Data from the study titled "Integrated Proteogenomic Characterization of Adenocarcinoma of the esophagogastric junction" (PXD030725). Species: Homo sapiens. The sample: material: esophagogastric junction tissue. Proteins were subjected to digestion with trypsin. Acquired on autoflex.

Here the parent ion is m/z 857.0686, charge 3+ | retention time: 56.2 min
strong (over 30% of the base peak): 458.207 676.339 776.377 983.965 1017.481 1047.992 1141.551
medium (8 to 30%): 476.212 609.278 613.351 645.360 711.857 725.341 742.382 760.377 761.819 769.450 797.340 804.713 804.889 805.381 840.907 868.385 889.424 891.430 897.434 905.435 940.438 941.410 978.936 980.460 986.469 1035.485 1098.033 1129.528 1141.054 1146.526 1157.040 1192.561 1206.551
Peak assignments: y5 (645.360), y6 (760.377), y7 (889.424), y9 (1017.481), y10 (1146.526), y11^2 (609.278), y18^2 (978.936), y19^2 (1035.485), y21^2 (1157.040), y22^2 (1192.561), b13^2 (676.339), b14^2 (711.857), b15^2 (776.377), b16^2 (804.889)
Possible identities: {"ALAGWLRPEDGGQAEGAEDELEVR picked at isotope +1": 0.40, "another sequence or form": 0.60}